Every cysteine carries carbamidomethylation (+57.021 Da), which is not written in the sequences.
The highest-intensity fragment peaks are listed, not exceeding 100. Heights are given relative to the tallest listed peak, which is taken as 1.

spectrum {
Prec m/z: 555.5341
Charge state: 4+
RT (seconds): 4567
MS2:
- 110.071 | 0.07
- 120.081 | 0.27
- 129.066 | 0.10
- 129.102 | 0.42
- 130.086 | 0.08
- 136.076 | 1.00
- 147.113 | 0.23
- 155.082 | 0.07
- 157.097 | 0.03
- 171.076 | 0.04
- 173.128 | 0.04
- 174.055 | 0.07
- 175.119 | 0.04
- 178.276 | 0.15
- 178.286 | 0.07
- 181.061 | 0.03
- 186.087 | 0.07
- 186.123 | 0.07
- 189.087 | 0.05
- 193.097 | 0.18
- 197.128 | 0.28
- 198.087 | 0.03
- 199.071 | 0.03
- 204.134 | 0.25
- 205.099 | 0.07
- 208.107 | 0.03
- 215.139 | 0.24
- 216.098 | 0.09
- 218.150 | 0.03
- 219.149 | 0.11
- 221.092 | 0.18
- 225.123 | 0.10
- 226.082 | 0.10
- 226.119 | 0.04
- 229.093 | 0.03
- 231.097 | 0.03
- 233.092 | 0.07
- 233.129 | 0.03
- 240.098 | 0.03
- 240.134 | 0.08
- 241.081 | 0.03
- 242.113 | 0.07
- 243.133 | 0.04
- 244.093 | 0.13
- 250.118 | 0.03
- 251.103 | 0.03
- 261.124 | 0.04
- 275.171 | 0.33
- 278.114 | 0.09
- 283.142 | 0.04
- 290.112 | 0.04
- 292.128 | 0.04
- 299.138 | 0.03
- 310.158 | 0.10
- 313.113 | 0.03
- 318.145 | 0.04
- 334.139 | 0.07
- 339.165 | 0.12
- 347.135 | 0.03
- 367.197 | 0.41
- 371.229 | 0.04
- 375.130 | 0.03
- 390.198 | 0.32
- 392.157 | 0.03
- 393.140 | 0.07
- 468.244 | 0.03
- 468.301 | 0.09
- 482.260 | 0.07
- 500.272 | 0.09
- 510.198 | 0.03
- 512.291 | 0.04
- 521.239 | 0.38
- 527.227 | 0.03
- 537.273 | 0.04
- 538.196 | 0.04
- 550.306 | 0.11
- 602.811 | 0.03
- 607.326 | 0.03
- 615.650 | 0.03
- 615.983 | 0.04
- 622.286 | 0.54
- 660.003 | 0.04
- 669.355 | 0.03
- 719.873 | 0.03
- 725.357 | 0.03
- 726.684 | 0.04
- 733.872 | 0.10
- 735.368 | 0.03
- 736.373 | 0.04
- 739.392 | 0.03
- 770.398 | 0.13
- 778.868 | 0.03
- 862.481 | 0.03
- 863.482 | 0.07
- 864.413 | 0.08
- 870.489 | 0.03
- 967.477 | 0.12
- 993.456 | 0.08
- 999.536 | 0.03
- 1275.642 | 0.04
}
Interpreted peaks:
147.113 → y1
218.150 → y2
275.171 → y3
390.198 → y4
521.239 → y5
261.124 → y5++
622.286 → y6
735.368 → y7
864.413 → y8
993.456 → y9
243.133 → b2
129.102 → y1-H2O
130.086 → y1-NH3
225.123 → b2-H2O
339.165 → b3-H2O
967.477 → b8-H2O
669.355 → b11-H2O++
733.872 → b12-H2O++
215.139 → a2
244.093 → DGA internal
371.229 → EKL internal
375.130 → MDGA internal
500.272 → EEKL internal
Shortlist: {"ELNEEKLEKLEEITMDGAK": 0.99}
Modifications: none; Chemical formula: C94H159N23O36S; Calculated monoisotopic mass: 2218.1039 Da; Explained intensity: 37%; Bond coverage: 10 of 18; Protein: Nucleolar protein 56 (Nop56, Q9D6Z1); Residues: 222-240; Taxon: Mus musculus; Order taken from the database: E1-L2, N3-L10

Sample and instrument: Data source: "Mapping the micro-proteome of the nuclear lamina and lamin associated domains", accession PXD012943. Taxon: Mus musculus. Proximity labelling (BioID with BioSITe peptide enrichment) in mouse fibroblasts maps proteins at the nuclear lamina and lamin-associated domains (LADs). Cells expressing BirA-m6A-tracer with DD-Dam-LMNB1 were grown with or without shield-1 ligand, and compared with LAP2β-BioID and BirA-m6A-tracer-only controls. enzyme=trypsin. Acquisition: HCD on LTQ Orbitrap.